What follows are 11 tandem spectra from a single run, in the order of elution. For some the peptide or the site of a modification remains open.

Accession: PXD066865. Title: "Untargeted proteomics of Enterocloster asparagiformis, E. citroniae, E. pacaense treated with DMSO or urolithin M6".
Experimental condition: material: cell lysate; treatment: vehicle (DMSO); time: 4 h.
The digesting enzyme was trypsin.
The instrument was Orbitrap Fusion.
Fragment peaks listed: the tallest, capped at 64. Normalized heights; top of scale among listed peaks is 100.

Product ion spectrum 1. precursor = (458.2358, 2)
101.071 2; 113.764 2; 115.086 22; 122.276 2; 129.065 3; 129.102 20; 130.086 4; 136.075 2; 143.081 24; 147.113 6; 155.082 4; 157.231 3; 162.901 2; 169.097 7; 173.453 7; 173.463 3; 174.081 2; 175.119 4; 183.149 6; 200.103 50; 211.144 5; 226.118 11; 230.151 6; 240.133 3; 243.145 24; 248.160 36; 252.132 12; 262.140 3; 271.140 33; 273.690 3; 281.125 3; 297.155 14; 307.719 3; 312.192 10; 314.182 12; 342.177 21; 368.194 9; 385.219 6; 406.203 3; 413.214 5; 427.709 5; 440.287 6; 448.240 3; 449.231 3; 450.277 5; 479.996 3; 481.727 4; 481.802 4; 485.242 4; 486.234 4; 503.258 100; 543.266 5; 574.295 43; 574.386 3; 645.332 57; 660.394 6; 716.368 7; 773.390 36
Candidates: unassigned

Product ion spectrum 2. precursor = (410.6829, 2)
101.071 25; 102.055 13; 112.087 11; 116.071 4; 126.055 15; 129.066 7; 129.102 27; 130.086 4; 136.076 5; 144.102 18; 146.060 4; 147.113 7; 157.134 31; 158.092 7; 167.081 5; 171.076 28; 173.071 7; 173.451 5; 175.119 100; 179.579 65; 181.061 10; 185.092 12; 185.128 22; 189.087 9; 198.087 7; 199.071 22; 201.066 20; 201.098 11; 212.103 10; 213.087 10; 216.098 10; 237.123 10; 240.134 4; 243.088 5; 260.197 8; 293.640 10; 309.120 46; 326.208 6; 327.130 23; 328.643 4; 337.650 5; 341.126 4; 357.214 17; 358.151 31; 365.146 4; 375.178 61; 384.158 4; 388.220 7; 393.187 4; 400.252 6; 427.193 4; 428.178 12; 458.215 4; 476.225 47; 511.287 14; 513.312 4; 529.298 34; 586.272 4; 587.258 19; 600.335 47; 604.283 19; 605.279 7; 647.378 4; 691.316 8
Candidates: not identified

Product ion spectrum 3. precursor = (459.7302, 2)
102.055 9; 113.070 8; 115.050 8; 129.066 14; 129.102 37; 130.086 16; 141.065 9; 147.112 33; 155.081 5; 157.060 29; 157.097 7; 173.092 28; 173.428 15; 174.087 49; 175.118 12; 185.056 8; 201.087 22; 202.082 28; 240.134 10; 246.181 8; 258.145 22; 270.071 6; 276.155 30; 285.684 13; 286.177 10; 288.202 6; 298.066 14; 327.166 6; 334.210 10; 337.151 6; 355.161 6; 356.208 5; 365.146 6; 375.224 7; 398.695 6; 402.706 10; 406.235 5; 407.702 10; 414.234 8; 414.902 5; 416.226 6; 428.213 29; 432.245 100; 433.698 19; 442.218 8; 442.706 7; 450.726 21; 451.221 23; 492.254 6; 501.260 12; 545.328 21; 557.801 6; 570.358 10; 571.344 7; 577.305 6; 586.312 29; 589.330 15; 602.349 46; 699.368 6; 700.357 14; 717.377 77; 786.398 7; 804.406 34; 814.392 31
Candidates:
1. AEEETALR	tentative
Ions assigned: 175.118 y1 | 288.202 y2 | 589.330 y5 | 201.087 b2 | 700.357 y6-H2O | 173.092 a2 | 450.726 parent-H2O^2 | 451.221 parent-NH3^2 | 102.055 imm E

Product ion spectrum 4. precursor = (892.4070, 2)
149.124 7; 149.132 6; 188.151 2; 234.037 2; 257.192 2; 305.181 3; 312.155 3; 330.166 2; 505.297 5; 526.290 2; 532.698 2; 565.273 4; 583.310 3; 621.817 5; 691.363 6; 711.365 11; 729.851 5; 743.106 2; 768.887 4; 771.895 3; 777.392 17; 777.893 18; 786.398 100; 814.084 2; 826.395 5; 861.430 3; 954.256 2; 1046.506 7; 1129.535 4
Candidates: unknown

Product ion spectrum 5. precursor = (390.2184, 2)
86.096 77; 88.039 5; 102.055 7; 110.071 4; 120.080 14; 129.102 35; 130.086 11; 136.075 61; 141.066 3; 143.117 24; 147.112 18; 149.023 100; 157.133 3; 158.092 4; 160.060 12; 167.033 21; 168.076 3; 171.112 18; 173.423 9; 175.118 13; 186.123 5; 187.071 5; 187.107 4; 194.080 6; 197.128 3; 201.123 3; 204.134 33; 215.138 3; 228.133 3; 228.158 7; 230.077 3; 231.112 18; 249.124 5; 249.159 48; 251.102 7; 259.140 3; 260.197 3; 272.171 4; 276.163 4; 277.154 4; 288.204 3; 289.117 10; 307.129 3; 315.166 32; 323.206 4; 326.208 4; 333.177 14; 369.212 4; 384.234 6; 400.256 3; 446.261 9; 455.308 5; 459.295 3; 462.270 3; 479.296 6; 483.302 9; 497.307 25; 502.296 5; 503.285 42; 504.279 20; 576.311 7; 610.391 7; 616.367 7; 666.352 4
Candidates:
1. YIGIGEK	fairly confident
Modified residues: none
Precursor mass error: -0.3 ppm
Share of listed intensity explained: 52%
Bond coverage: 6 of 6
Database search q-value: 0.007
From protein: Signal recognition particle receptor FtsY (ftsY, C0DA12)
Order not shown by the fragments: none
Ions assigned: 147.112 y1 | 333.177 y3 | 446.261 y4 | 503.285 y5 | 616.367 y6 | 277.154 b2 | 504.279 b5 | 129.102 y1-H2O | 130.086 y1-NH3 | 315.166 y3-H2O | 259.140 b2-H2O | 249.159 a2 | 143.117 internal IG-CO | 171.112 internal IG | 187.071 internal GE | 228.133 internal GIG | 86.096 imm L/I | 102.055 imm E | 136.075 imm Y

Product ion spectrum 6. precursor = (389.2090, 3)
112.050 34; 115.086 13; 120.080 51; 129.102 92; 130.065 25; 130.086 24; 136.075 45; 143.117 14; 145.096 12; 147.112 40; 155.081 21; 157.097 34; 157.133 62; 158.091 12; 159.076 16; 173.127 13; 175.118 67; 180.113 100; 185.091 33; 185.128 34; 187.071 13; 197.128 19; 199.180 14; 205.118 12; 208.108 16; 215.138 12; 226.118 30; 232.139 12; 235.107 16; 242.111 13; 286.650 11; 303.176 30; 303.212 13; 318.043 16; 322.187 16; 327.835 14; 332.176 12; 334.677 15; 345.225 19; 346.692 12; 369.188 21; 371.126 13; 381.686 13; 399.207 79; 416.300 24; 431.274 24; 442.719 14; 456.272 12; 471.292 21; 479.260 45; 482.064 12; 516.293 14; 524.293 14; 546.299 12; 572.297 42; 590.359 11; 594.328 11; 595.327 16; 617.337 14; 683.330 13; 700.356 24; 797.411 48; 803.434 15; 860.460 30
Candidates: no peptide assigned

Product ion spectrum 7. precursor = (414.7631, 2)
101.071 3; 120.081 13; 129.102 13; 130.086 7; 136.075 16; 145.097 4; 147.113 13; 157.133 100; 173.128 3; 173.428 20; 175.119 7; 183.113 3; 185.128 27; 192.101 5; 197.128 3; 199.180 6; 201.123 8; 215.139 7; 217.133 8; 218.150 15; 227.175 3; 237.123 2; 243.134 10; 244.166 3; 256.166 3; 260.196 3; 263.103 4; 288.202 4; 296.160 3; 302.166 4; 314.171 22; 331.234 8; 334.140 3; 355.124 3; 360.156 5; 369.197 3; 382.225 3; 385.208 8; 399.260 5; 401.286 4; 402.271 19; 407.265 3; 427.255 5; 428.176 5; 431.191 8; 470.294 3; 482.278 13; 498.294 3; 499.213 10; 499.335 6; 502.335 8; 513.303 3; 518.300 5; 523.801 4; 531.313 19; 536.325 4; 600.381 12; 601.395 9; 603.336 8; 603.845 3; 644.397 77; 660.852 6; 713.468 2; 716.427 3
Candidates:
1. AILEALAK	fairly confident
Modified residues: none
Precursor mass error: -0.0 ppm
Share of listed intensity explained: 62%
Bond coverage: 6 of 7
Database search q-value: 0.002
From protein: UvrABC system protein A (uvrA, C0D6E2)
Order not shown by the fragments: A1-I2
Ions assigned: 147.113 y1 | 218.150 y2 | 331.234 y3 | 402.271 y4 | 531.313 y5 | 644.397 y6 | 185.128 b2 | 427.255 b4 | 498.294 b5 | 129.102 y1-H2O | 130.086 y1-NH3 | 201.123 y2-NH3 | 513.303 y5-H2O | 157.133 a2 | 399.260 a4 | 470.294 a5 | 199.180 internal IL-CO | 215.139 internal LE-CO | 227.175 internal IL | 243.134 internal LE | 256.166 internal ALA | 296.160 internal LEA-H2O | 314.171 internal LEA | 385.208 internal EALA

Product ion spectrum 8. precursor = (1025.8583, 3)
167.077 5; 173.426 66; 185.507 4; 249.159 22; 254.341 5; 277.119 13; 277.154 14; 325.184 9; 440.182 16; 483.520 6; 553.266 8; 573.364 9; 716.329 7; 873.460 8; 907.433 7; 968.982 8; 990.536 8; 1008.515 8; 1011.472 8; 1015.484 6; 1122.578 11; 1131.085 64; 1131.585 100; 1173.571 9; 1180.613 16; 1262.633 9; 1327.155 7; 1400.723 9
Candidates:
1. YIFEYVPNLYSVTEENLKNADAIEIK	fairly confident
Modified residues: none
Precursor mass error: +1.4 ppm
Share of listed intensity explained: 63%
Bond coverage: 7 of 25
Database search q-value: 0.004
From protein: Glutamate synthase-related protein (WMQ36_09415, A0ABV1D7V6)
Order not shown by the fragments: Y1-I2, F3-E4, P7-L9, Y10-K18, N19-D21, A22-K26
Ions assigned: 573.364 y5 | 873.460 y8 | 968.982 y17^2 | 1131.085 y20^2 | 1180.613 y21^2 | 277.154 b2 | 553.266 b4 | 716.329 b5 | 1122.578 y20-NH3^2 | 249.159 a2 | 325.184 internal PNL | 440.182 internal FEY | 1131.585 y20^2 13C

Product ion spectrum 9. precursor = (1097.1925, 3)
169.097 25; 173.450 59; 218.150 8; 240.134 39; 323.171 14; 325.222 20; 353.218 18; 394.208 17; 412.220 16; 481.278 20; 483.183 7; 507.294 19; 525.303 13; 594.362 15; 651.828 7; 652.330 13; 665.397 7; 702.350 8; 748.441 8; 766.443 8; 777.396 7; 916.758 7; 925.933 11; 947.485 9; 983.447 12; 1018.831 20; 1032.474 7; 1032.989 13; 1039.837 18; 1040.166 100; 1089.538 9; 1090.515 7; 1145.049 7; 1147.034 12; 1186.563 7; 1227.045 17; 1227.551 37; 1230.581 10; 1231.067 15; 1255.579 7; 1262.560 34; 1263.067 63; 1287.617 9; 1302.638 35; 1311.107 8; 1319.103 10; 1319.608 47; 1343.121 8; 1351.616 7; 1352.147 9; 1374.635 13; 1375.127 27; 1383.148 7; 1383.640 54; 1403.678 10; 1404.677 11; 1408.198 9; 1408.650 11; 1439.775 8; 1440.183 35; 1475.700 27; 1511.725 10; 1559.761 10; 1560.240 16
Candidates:
1. TAPAAIQIAC[+58.0055]DLVDEGM[+15.9949]ITPEEAVC[+58.0055]RIEAK	fairly confident
Ions assigned: 218.150 y2 | 777.396 y6 | 947.485 y8 | 1302.638 y11 | 651.828 y11^2 | 1403.678 y12 | 702.350 y12^2 | 1032.474 y18^2 | 1227.045 y21^2 | 1262.560 y22^2 | 1319.103 y23^2 | 1383.148 y24^2 | 412.220 b5 | 525.303 b6 | 766.443 b8 | 1374.635 y24-NH3^2 | 323.171 b4-H2O | 394.208 b5-H2O | 507.294 b6-H2O | 748.441 b8-H2O | 240.134 internal APA | 353.218 internal PAAI | 481.278 internal PAAIQ | 594.362 internal PAAIQI | 1227.551 y21^2 13C | 1263.067 y22^2 13C | 1375.127 y24-NH3^2 13C | 1404.677 y12 13C

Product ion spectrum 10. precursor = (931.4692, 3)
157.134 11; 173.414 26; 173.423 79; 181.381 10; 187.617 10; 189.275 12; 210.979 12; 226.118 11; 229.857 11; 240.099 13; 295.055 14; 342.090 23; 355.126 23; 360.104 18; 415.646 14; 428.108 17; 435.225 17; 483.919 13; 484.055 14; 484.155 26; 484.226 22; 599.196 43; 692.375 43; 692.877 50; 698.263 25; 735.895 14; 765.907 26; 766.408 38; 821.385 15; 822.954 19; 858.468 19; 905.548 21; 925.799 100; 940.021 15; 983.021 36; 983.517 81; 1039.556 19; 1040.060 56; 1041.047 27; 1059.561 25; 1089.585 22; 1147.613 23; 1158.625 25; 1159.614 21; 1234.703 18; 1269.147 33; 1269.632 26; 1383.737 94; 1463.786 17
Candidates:
1. QQDEDVLSYALFPQVAKDFFIYR	fairly confident
Modified residues: none
Precursor mass error: +0.0 ppm
Share of listed intensity explained: 52%
Bond coverage: 6 of 22
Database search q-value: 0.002
From protein: Conserved carboxylase domain protein (CLOSTASPAR_05435, C0D837)
Order not shown by the fragments: Q1-V6, S8-L11, P13-Q14, A16-R23
Ions assigned: 1059.561 y8 | 1158.625 y9 | 1383.737 y11 | 692.375 y11^2 | 765.907 y12^2 | 983.021 y16^2 | 1039.556 y17^2 | 240.099 b2-NH3 | 355.126 b3-NH3 | 599.196 b5-NH3 | 698.263 b6-NH3 | 925.799 parent-NH3^3 | 342.090 internal DED-H2O | 360.104 internal DED | 435.225 internal LSYA | 692.877 y11^2 13C | 766.408 y12^2 13C | 983.517 y16^2 13C

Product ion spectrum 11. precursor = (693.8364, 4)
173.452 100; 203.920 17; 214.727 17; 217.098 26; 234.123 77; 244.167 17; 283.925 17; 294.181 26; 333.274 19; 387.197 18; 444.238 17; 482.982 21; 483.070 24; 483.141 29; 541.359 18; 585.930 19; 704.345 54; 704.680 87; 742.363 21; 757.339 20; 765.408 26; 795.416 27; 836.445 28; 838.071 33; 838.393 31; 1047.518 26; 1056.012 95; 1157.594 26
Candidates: no reliable match